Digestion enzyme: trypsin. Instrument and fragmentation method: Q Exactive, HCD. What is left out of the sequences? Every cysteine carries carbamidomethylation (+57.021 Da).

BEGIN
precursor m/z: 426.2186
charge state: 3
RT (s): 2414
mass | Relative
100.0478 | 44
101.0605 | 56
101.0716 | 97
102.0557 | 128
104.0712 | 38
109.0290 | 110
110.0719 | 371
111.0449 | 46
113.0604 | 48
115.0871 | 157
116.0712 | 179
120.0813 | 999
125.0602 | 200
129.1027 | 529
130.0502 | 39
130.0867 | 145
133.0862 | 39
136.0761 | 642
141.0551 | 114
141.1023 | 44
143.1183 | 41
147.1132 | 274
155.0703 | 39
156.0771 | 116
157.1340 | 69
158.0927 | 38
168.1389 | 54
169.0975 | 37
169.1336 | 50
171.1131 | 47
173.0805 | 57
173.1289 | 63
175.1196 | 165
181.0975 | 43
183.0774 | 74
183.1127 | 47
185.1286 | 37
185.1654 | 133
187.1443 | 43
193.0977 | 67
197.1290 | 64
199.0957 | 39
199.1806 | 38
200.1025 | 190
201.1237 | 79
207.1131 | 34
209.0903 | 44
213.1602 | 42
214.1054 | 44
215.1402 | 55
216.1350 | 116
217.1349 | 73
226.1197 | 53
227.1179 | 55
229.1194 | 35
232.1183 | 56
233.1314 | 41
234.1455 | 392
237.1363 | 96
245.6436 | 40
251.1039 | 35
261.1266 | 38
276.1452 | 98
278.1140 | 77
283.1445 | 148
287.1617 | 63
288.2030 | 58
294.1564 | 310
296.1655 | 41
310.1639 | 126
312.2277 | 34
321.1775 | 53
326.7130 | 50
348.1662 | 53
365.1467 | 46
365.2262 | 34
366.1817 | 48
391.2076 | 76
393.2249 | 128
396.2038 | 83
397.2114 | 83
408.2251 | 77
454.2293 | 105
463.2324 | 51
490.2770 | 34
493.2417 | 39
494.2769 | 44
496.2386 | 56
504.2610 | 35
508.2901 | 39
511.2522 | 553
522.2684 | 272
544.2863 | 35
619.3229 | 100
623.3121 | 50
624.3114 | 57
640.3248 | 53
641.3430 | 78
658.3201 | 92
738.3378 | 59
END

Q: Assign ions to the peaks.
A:
102.0557 imm. E
110.0719 imm. H
120.0813 imm. F
129.1027 a2
130.0867 y1-NH3
136.0761 imm. Y
147.1132 y1
201.1237 int VE-CO
216.1350 y2-H2O
229.1194 int VE
234.1455 y2
237.1363 int VH
251.1039 int YS
276.1452 b3-H2O
278.1140 int GGY
294.1564 b3
310.1639 b6++
365.1467 int GGYS
393.2249 b4
397.2114 y3
454.2293 y4
463.2324 int HVEP
493.2417 y5-H2O
494.2769 a5
504.2610 b5-H2O
511.2522 y5
522.2684 b5
619.3229 b6
658.3201 y6

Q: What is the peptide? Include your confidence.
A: GVHVEPFGGYSK
Est. probability: 99%

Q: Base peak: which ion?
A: It is imm. F at m/z 120.0813: the immonium ion of phenylalanine.

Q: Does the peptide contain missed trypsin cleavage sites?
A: The peptide contains none.

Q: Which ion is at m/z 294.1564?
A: The annotation at m/z 294.1564 is b3, which stands for the first 3 residues (GVH), charge 1+.